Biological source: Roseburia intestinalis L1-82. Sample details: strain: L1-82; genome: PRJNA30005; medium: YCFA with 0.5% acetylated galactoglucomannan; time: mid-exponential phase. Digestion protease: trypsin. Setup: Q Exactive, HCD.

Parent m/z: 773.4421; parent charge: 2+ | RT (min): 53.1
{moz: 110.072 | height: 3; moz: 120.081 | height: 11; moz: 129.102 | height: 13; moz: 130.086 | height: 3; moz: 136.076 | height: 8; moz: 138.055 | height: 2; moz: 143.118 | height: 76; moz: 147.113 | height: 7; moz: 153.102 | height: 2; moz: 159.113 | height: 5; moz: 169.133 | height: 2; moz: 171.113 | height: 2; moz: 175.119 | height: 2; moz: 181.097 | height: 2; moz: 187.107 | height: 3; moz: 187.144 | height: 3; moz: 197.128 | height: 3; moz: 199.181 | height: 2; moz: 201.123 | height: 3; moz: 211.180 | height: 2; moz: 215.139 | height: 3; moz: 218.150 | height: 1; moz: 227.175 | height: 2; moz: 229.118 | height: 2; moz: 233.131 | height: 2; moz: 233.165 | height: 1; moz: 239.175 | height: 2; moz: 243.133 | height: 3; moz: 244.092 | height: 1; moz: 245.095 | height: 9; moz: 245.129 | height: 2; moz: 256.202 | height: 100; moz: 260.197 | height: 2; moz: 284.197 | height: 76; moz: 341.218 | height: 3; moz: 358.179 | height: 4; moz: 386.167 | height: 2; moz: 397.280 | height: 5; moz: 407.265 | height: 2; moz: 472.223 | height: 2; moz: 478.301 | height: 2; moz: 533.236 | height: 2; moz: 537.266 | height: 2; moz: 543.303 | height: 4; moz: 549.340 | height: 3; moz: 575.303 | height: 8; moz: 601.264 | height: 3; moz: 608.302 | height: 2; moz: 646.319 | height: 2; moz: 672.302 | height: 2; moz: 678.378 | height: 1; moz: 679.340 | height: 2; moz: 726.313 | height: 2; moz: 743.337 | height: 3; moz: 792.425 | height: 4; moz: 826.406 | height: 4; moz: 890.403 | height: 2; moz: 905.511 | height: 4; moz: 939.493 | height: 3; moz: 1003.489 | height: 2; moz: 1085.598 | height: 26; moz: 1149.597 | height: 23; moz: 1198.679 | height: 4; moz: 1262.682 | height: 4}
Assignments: y(1) 147.113; y(2) 260.197; y(3) 407.265; y(4) 478.301; y(5) 549.340; y(6) 678.378; y(7) 792.425; y(8) 905.511; y(10) 1149.597; y(10)^2 575.303; y(11) 1262.682; b(1) 171.113; b(2) 284.197; b(3) 397.280; y(1)-H2O 129.102; y(1)-NH3 130.086; y(10)-CH4SO 1085.598; y(10)-CH4SO^2 543.303; y(11)-CH4SO 1198.679; a(1) 143.118; a(2) 256.202; int(LI-CO) 199.181; int(LI) 227.175; int(NE) 244.092; int(PM[+15.9949]) 245.095; int(IPM[+15.9949]) 358.179; int(NEAA) 386.167; int(PM[+15.9949]IN) 472.223; int(PM[+15.9949]INE) 601.264; int(PM[+15.9949]INEA) 672.302; immonium F 120.081
Top candidate: [+57.0215]-ILIPM[+15.9949]INEAAFIK
Assignment confidence: 0.90
Molecular formula: C72H120N16O19S
Calculated monoisotopic mass: 1544.8636 Da
Precursor error: +3.9 ppm
Matched intensity: 83%
Observed mass: 1544.870 Da
Residues the ladder does not order: P4-M5